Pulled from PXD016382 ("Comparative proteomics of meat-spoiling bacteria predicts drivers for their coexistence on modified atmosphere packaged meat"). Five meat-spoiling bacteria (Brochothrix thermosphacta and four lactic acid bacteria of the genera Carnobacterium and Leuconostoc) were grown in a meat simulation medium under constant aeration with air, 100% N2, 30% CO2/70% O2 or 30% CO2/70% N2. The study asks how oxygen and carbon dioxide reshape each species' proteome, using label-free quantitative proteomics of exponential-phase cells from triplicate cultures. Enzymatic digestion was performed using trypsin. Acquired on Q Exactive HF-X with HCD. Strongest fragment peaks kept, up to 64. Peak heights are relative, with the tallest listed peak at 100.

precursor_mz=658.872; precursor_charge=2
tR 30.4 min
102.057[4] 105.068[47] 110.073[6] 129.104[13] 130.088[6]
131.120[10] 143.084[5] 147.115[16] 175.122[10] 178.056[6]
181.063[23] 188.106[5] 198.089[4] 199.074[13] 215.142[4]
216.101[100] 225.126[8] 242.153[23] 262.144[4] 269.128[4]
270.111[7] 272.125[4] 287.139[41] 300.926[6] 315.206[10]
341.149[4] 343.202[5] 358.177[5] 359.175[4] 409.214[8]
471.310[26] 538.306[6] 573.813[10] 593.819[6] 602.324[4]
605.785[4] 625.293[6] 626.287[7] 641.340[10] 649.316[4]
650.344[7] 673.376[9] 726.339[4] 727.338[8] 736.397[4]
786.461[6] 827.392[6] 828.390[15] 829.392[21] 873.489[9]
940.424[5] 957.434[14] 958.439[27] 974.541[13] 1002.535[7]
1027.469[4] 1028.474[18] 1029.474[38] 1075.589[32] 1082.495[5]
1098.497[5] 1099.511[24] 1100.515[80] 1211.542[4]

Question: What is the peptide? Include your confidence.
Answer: IQTTSLSDPAKR
Match probability: 99%

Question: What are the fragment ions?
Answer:
- 1075.59: y10
- 471.31: y4
- 242.15: b2
- 974.54: y9
- 175.12: y1
- 315.21: a3
- 673.38: y6
- 873.49: y8
- 225.13: b2-NH3
- 786.46: y7
- 593.82: y11-NH3++
- 343.20: b3
- 602.32: y11++
Looks chimeric with: SQAAETTSEFDK [z=2] - y1 147.12, b2 216.10, y2 262.14, b3 287.14, b4 358.18, y3 409.21, y5 625.29, y6 726.34, y7 827.39, y9 1027.47